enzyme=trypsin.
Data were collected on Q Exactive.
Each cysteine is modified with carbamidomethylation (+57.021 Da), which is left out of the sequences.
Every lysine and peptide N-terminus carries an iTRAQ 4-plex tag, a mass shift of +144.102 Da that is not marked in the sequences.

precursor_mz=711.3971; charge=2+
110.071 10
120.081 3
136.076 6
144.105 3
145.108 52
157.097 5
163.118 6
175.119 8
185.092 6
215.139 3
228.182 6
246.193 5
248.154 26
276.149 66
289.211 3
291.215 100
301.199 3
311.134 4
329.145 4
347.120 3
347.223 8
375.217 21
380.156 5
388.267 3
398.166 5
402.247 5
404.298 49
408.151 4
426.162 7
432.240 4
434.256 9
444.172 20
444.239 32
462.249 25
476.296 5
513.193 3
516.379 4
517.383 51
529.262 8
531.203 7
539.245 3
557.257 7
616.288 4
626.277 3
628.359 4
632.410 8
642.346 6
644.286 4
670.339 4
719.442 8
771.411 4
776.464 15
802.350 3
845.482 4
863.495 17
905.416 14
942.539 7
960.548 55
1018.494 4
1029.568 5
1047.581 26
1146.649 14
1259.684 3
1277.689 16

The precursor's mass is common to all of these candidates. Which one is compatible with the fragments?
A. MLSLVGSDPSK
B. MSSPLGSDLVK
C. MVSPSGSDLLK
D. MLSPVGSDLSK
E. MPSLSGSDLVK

Answer: C
Matches (b and y ions) = 3 for A, 3 for B, 15 for C, 3 for D and 3 for E.

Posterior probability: 0.99
Annotation: 291.215 y1 | 276.149 b1 | 960.548 y8 | 145.108 whole tag | 517.383 y3 | 404.298 y2 | 444.239 b3-18 | 1047.581 y9 | 248.154 a1 | 462.249 b3 | 375.217 b2 | 444.172 int. PSGSD | 863.495 y7 | 776.464 y6 | 905.416 b8 | 1146.649 y10 | 434.256 a3 | 719.442 y5 | 347.223 a2 | 632.410 y4 | 942.539 y8-18 | 557.257 int. PSGSDL | 185.092 int. SP | 157.097 int. SP-28 | 1029.568 y9-18 | 329.145 int. SPSG | 845.482 y7-18 | 1018.494 b9 | 347.120 int. SGSD